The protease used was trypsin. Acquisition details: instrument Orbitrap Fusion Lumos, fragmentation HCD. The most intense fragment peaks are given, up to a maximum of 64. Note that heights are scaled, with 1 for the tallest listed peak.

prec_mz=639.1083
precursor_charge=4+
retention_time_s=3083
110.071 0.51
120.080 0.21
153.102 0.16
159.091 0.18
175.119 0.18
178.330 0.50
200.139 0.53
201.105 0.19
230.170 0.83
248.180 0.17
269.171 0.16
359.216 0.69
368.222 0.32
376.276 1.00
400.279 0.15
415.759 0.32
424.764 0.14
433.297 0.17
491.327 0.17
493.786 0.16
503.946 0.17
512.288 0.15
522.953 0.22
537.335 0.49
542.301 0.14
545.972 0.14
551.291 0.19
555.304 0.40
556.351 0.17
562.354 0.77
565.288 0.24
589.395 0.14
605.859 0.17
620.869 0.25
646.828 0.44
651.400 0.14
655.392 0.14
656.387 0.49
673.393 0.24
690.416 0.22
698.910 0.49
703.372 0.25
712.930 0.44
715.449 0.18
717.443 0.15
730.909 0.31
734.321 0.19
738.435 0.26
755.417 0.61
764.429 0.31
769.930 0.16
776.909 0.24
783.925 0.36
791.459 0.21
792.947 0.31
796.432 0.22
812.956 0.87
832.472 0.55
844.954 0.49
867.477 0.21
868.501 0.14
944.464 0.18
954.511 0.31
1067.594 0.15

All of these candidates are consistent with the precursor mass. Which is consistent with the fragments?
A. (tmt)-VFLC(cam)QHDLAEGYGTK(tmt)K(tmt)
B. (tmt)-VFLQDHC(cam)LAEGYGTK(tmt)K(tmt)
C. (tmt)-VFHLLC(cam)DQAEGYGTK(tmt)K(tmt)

(tmt)-VFLQDHC(cam)LAEGYGTK(tmt)K(tmt), listed as B.

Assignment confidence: confident
Peak assignments: 376.276 y1, 230.170 cleaved tag, 832.472 b5, 110.071 imm(H), 656.387 y8^2, 712.930 y9^2, 792.947 y10^2, 620.869 y7^2, 565.288 b7^2, 120.080 imm(F), 556.351 y6^2, 717.443 b4, 589.395 b3
Likely co-fragmented peptide: (tmt)-GIHPTIISESFQK(tmt) [z=3] - 400.279 b2, 537.335 b3, 651.400 y3, 738.435 y4, 867.477 y5, 954.511 y6, 1067.594 y7